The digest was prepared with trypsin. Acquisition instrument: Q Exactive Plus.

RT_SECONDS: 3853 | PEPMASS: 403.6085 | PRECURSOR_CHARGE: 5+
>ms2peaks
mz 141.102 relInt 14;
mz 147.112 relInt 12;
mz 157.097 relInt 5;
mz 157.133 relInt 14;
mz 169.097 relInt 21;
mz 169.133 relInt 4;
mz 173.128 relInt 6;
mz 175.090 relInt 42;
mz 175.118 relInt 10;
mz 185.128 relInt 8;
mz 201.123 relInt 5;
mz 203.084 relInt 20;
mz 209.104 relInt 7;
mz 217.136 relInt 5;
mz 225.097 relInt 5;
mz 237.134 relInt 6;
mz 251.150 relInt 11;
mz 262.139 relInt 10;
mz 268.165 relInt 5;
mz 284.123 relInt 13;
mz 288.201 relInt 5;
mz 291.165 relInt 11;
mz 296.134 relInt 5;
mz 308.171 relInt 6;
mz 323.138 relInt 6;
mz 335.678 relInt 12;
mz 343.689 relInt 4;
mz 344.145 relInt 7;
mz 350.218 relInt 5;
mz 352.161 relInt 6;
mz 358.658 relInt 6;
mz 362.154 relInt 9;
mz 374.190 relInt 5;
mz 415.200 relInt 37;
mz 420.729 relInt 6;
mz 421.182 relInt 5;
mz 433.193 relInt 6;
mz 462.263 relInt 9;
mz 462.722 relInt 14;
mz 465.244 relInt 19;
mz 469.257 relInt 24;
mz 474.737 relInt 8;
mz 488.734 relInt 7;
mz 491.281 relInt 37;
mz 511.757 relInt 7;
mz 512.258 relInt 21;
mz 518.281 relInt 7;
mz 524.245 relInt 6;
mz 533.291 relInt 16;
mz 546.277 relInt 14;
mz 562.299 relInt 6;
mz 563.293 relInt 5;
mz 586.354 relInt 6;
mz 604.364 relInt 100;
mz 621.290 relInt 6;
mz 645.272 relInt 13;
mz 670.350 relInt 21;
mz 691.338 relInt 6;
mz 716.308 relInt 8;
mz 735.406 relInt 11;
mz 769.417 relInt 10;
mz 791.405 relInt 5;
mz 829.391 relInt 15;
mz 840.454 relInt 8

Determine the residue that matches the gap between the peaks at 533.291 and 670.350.
Peak-to-peak difference 137.059; matches histidine (H), residue mass 137.059.

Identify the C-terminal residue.
It is lysine (K).

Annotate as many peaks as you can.
147.112	y1 +K
262.139	y2 +D
533.291	y5 +ASL
670.350	y6 +H
335.678	y6^2+
769.417	y7 +V
840.454	y8 +A
420.729	y8^2+
469.257	y9^2+ +P
185.128	b2 +LA
546.277	b5 +SHH
829.391	b8 +PAD
415.200	b8^2+
488.734	b9^2+ +F
157.133	a2
518.281	a5
268.165	int PAV
284.123	int PAD
296.134	int ASH
308.171	int AVH
344.145	int SHH-H2O
362.154	int SHH
421.182	int HPAD
433.193	int ASHH
563.293	int PAVHAS

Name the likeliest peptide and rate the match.
LASHHPADFTPAVHASLDK
Reliability: 0.99

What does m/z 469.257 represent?
The ion at m/z 469.257 is y9^2+, corresponding to the last 9 residues (PAVHASLDK), charge 2+.

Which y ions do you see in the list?
y1, y2, y5, y6, y7, y8 and y9.